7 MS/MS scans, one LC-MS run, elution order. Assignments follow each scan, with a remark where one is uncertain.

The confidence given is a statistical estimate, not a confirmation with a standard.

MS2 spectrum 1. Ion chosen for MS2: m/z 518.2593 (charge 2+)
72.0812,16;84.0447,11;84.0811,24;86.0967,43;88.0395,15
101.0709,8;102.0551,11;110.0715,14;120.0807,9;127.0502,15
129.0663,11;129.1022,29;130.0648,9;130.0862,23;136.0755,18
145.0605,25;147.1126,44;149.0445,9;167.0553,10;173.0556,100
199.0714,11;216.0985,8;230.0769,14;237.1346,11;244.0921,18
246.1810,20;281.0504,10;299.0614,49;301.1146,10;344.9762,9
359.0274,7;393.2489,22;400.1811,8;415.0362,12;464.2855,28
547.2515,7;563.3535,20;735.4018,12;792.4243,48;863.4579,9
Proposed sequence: DGAGD[+57.0215]VAFVK
ID confidence: moderate
Alternatives: none in contention
Fragment matches:
72.0812,16 <imm(V)>;84.0447,11 <?>;84.0811,24 <imm(K-NH3)>;86.0967,43 <?>;88.0395,15 <a1>
101.0709,8 <internal-GA-CO>;102.0551,11 <?>;110.0715,14 <?>;120.0807,9 <imm(F)>;127.0502,15 <?>
129.0663,11 <internal-GA>;129.1022,29 <y1-H2O>;130.0648,9 <?>;130.0862,23 <y1-NH3>;136.0755,18 <?>
145.0605,25 <a2>;147.1126,44 <y1>;149.0445,9 <?>;167.0553,10 <?>;173.0556,100 <b2>
199.0714,11 <?>;216.0985,8 <a3>;230.0769,14 <internal-GD[+57.0215]>;237.1346,11 <?>;244.0921,18 <b3>
246.1810,20 <y2>;281.0504,10 <?>;299.0614,49 <?>;301.1146,10 <b4>;344.9762,9 <?>
359.0274,7 <?>;393.2489,22 <y3>;400.1811,8 <internal-AGD[+57.0215]V>;415.0362,12 <?>;464.2855,28 <y4>
547.2515,7 <?>;563.3535,20 <y5>;735.4018,12 <y6>;792.4243,48 <y7>;863.4579,9 <y8>

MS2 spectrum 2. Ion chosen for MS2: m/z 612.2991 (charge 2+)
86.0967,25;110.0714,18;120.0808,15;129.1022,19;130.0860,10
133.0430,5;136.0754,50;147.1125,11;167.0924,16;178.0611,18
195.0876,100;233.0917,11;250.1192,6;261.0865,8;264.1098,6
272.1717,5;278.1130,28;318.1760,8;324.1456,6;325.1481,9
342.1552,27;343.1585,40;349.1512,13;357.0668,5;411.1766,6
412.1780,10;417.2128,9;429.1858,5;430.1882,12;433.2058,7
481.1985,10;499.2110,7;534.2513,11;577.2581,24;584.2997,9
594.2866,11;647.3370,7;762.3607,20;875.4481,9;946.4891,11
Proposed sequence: YNALDLTN[+0.9840]NGK
ID confidence: moderate
Alternatives: YNALDLTNN[+0.9840]GK, very weak
Positional isomers that this scan does not fully resolve.
Taxon: Homo sapiens
Fragment matches under the best match:
86.0967,25 <imm(L/I)>;110.0714,18 <?>;120.0808,15 <?>;129.1022,19 <y1-H2O>;130.0860,10 <y1-NH3>
133.0430,5 <?>;136.0754,50 <imm(Y)>;147.1125,11 <y1>;167.0924,16 <?>;178.0611,18 <?>
195.0876,100 <?>;233.0917,11 <?>;250.1192,6 <a2>;261.0865,8 <b2-NH3>;264.1098,6 <?>
272.1717,5 <?>;278.1130,28 <b2>;318.1760,8 <y3>;324.1456,6 <?>;325.1481,9 <?>
342.1552,27 <?>;343.1585,40 <?>;349.1512,13 <b3>;357.0668,5 <?>;411.1766,6 <?>
412.1780,10 <?>;417.2128,9 <?>;429.1858,5 <?>;430.1882,12 <?>;433.2058,7 <y4>
481.1985,10 <?>;499.2110,7 <?>;534.2513,11 <y5>;577.2581,24 <b5>;584.2997,9 <?>
594.2866,11 <?>;647.3370,7 <y6>;762.3607,20 <y7>;875.4481,9 <y8>;946.4891,11 <y9>

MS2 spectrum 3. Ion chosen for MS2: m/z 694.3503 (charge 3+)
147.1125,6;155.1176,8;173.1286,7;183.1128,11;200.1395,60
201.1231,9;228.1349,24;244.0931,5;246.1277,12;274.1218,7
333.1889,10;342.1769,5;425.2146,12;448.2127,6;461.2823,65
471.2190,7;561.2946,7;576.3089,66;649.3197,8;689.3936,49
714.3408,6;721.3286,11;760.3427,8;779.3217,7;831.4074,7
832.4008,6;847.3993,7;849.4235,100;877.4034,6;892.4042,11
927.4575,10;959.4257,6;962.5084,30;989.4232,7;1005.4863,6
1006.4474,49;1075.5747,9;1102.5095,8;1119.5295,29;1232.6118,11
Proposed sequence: NLNEKDYELLC[+57.0215]LDGTRK
ID confidence: strong
Alternatives: none in contention
PTMs: carbamidomethylation on C11 | Chemical formula: C88H145N25O31S
Fragment matches:
147.1125,6 <y1>;155.1176,8 <?>;173.1286,7 <?>;183.1128,11 <?>;200.1395,60 <a2>
201.1231,9 <?>;228.1349,24 <b2>;244.0931,5 <internal-NE>;246.1277,12 <internal-LC[+57.0215]-CO>;274.1218,7 <internal-LC[+57.0215]>
333.1889,10 <?>;342.1769,5 <b3>;425.2146,12 <y7++>;448.2127,6 <?>;461.2823,65 <y4>
471.2190,7 <b4>;561.2946,7 <?>;576.3089,66 <y5>;649.3197,8 <?>;689.3936,49 <y6>
714.3408,6 <b6>;721.3286,11 <?>;760.3427,8 <?>;779.3217,7 <?>;831.4074,7 <y7-H2O>
832.4008,6 <y7-NH3>;847.3993,7 <?>;849.4235,100 <y7>;877.4034,6 <b7>;892.4042,11 <?>
927.4575,10 <y15++>;959.4257,6 <?>;962.5084,30 <y8>;989.4232,7 <b8-NH3>;1005.4863,6 <?>
1006.4474,49 <b8>;1075.5747,9 <?>;1102.5095,8 <b9-NH3>;1119.5295,29 <b9>;1232.6118,11 <b10>

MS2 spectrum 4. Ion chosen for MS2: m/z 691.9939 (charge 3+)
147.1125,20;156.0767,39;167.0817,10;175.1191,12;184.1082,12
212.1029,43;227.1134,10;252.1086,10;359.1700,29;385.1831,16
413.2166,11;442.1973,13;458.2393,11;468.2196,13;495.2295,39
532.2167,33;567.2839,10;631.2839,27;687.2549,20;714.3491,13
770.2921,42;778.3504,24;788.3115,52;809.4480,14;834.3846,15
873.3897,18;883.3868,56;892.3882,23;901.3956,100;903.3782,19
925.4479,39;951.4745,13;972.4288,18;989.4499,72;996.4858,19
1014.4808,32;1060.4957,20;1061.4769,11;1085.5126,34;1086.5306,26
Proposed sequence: GGHFC[+57.0215]GATLIAPNFVM[+15.9949]SAAH
ID confidence: very strong
Alternatives: none in contention
PTMs: carbamidomethylation on C5 and oxidation on M16 | Chemical formula: C91H136N26O26S2 | Taxon: Homo sapiens
Fragment matches:
147.1125,20 <?>;156.0767,39 <y1>;167.0817,10 <?>;175.1191,12 <?>;184.1082,12 <internal-PN-CO>
212.1029,43 <internal-PN>;227.1134,10 <y2>;252.1086,10 <b3>;359.1700,29 <internal-PNF>;385.1831,16 <y4>
413.2166,11 <?>;442.1973,13 <b9-H2O++>;458.2393,11 <internal-PNFV>;468.2196,13 <y5-CH4SO>;495.2295,39 <y9++>
532.2167,33 <y5>;567.2839,10 <y6-CH4SO>;631.2839,27 <y6>;687.2549,20 <b7>;714.3491,13 <?>
770.2921,42 <b8-H2O>;778.3504,24 <y7>;788.3115,52 <b8>;809.4480,14 <?>;834.3846,15 <?>
873.3897,18 <?>;883.3868,56 <b9-H2O>;892.3882,23 <y8>;901.3956,100 <b9>;903.3782,19 <?>
925.4479,39 <y9-CH4SO>;951.4745,13 <?>;972.4288,18 <y9-NH3>;989.4499,72 <y9>;996.4858,19 <y10-CH4SO>
1014.4808,32 <b10>;1060.4957,20 <y10>;1061.4769,11 <?>;1085.5126,34 <b11>;1086.5306,26 <?>

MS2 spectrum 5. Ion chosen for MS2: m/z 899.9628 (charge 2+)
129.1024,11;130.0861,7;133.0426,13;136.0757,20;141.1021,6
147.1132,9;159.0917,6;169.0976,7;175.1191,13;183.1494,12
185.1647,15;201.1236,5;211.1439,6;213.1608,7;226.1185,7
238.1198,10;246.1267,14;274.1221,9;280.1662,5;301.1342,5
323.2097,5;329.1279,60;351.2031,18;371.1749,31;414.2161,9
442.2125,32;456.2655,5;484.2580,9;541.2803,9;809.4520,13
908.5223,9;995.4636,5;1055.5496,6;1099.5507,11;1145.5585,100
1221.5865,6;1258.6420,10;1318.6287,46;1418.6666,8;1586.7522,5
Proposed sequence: VIPAC[+57.0215]LPS[+27.9949]PNYVVADR
ID confidence: very weak
Alternatives: none in contention
Fragment matches:
129.1024,11 <?>;130.0861,7 <?>;133.0426,13 <imm(C(cam))>;136.0757,20 <imm(Y)>;141.1021,6 <?>
147.1132,9 <?>;159.0917,6 <?>;169.0976,7 <?>;175.1191,13 <y1>;183.1494,12 <?>
185.1647,15 <a2>;201.1236,5 <?>;211.1439,6 <?>;213.1608,7 <b2>;226.1185,7 <?>
238.1198,10 <?>;246.1267,14 <?>;274.1221,9 <?>;280.1662,5 <?>;301.1342,5 <?>
323.2097,5 <?>;329.1279,60 <internal-PAC[+57.0215]>;351.2031,18 <?>;371.1749,31 <internal-C[+57.0215]LP>;414.2161,9 <?>
442.2125,32 <internal-IPAC[+57.0215]>;456.2655,5 <?>;484.2580,9 <?>;541.2803,9 <b5>;809.4520,13 <?>
908.5223,9 <?>;995.4636,5 <?>;1055.5496,6 <?>;1099.5507,11 <?>;1145.5585,100 <y10>
1221.5865,6 <?>;1258.6420,10 <y11>;1318.6287,46 <?>;1418.6666,8 <y12>;1586.7522,5 <y14>

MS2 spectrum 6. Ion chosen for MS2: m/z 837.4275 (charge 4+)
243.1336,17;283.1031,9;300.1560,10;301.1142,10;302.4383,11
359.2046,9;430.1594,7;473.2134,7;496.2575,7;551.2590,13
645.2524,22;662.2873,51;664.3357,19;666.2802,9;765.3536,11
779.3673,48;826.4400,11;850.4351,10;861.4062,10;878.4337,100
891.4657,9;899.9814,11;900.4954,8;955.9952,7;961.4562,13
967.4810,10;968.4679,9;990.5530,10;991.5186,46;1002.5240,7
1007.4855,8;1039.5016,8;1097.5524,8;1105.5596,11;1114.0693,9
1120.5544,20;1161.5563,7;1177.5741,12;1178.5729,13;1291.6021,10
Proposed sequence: unidentified

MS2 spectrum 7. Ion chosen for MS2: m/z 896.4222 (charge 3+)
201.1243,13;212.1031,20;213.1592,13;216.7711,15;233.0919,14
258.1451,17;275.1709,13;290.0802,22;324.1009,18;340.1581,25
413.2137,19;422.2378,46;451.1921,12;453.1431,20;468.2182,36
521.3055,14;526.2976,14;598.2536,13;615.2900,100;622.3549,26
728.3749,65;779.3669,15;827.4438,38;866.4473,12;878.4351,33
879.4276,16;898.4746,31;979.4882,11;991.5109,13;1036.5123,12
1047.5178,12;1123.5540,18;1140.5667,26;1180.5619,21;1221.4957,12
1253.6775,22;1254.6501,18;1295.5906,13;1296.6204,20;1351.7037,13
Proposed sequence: [+26.0157]-ANQQFLVYC[+57.0215]EIDGSGNGWTVFQK
ID confidence: strong
Alternatives: none in contention
PTMs: an acetaldehyde adduct on the N-terminus and carbamidomethylation on C9 | Taxon: Homo sapiens
Fragment matches:
201.1243,13 <internal-TV>;212.1031,20 <b2>;213.1592,13 <internal-LV>;216.7711,15 <?>;233.0919,14 <?>
258.1451,17 <y2-NH3>;275.1709,13 <y2>;290.0802,22 <internal-C[+57.0215]E>;324.1009,18 <internal-YC[+57.0215]>;340.1581,25 <b3>
413.2137,19 <?>;422.2378,46 <y3>;451.1921,12 <b4-NH3>;453.1431,20 <internal-YC[+57.0215]E>;468.2182,36 <b4>
521.3055,14 <y4>;526.2976,14 <?>;598.2536,13 <b5-NH3>;615.2900,100 <b5>;622.3549,26 <y5>
728.3749,65 <b6>;779.3669,15 <?>;827.4438,38 <b7>;866.4473,12 <?>;878.4351,33 <?>
879.4276,16 <?>;898.4746,31 <?>;979.4882,11 <y8>;991.5109,13 <?>;1036.5123,12 <y9>
1047.5178,12 <?>;1123.5540,18 <y10>;1140.5667,26 <?>;1180.5619,21 <y11>;1221.4957,12 <?>
1253.6775,22 <?>;1254.6501,18 <?>;1295.5906,13 <y12>;1296.6204,20 <?>;1351.7037,13 <?>

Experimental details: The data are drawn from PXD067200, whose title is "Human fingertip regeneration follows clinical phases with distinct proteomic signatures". Sample: Homo sapiens. Sample details: material: wound fluid; clinical group: fingertip amputation wound; treatment: silicone finger cap. The sample was digested using trypsin. Source instrument: Q Exactive HF.